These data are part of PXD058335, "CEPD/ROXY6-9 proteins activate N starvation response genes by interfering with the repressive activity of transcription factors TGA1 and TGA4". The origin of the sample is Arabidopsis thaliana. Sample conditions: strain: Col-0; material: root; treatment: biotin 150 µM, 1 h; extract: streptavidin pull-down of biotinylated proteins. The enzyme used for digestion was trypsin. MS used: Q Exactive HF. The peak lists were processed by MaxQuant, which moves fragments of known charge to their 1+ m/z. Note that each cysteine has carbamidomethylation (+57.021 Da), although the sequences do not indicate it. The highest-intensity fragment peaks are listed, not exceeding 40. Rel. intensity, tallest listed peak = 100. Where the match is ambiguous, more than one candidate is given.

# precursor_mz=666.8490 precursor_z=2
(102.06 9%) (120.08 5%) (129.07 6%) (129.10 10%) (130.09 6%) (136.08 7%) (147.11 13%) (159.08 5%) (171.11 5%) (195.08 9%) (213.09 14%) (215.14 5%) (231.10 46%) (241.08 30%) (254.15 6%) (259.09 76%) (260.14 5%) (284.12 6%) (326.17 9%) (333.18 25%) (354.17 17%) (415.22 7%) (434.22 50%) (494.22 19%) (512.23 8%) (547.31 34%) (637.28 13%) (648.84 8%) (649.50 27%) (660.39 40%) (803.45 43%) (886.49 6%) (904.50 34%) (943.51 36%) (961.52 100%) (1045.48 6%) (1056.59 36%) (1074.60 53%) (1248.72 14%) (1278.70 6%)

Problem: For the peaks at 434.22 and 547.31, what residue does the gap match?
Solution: A residue mass of 113.08, that of leucine or isoleucine (L/I), matches the observed gap of 113.09.

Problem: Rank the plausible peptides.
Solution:
1) EELGTE(+14.02)LLTGEK: probable, 90%

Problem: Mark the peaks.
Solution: 147.11 = y1 | 333.18 = y3 | 434.22 = y4 | 547.31 = y5 | 660.39 = y6 | 803.45 = y7 | 904.50 = y8 | 961.52 = y9 | 1074.60 = y10 | 259.09 = b2 | 129.10 = y1-18 | 130.09 = y1-17 | 886.49 = y8-18 | 943.51 = y9-18 | 1056.59 = y10-18 | 241.08 = b2-18 | 354.17 = b3-18 | 512.23 = b5-18 | 102.06 = a1 | 231.10 = a2 | 159.08 = internal GT | 171.11 = internal LG | 215.14 = internal LT | 415.22 = internal LGTE(+14.02)

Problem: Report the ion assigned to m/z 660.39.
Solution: The annotation at m/z 660.39 is y6, which stands for the last 6 residues (LLTGEK), charge 1+.

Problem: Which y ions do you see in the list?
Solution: y1, y3, y4, y5, y6, y7, y8, y9 and y10.